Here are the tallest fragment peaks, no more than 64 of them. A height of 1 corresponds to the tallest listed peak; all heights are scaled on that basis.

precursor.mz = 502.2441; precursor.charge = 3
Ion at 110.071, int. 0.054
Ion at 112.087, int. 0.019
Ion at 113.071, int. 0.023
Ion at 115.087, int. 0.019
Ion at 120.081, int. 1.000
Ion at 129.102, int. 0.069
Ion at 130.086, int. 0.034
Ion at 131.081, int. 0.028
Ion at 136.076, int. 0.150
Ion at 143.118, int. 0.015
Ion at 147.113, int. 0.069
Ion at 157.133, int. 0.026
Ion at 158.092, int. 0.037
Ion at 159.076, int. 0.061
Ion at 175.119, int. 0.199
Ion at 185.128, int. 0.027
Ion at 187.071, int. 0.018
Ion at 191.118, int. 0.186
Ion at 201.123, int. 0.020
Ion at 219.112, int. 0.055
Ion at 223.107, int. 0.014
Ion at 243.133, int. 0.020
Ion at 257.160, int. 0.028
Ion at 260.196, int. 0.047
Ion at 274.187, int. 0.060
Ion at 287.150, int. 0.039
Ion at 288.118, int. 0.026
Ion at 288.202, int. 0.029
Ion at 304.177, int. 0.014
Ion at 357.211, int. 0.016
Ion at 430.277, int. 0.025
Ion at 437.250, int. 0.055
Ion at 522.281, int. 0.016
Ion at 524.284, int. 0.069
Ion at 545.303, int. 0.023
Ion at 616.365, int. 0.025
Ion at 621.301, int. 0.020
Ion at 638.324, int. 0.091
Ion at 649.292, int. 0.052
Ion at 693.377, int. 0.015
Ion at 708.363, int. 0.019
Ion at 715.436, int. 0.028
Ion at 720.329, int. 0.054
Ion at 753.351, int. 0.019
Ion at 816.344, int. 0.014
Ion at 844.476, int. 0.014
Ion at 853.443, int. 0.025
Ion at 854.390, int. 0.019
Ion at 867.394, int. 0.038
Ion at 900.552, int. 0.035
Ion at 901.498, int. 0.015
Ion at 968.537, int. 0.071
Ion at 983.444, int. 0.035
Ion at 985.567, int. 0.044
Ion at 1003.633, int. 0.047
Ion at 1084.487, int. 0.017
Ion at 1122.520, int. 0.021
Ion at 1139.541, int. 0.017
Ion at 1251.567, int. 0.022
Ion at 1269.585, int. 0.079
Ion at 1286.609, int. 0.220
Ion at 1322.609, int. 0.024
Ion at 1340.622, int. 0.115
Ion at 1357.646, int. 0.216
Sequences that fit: {"FAFRETDNSYVR": "secure, 99%"}
Modifications: none; Monoisotopic mass: 1503.7106 Da; Matched intensity: 69%; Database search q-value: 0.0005; Measured neutral mass: 1503.710 Da
Assignments:
112.087: immonium R-NH3
120.081: immonium F
136.076: immonium Y
158.092: y1-NH3+
175.119: y1+
191.118: a2+
219.112: b2+
257.160: y2-NH3+
274.187: y2+
304.177: internal FR
437.250: y3+
522.281: b4+
524.284: y4+
621.301: y5-NH3+
638.324: y5+
753.351: y6+
867.394: b7+
983.444: y8+
1122.520: y9-NH3+
1139.541: y9+
1269.585: y10-NH3+
1286.609: y10+
1340.622: y11-NH3+
1357.646: y11+

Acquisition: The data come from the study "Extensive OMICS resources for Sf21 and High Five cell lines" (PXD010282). Species in the dataset: Spodoptera frugiperda and Trichoplusia ni. Sample conditions: strain: Sf21; material: cells; extract: tryptic peptides, high pH reversed-phase prefractionated; method: MaxQuant Andromeda peak list, HCD FTMS. enzyme=trypsin. Peaks come from MaxQuant's processed lists, in which most multiply charged fragments are given as 1+.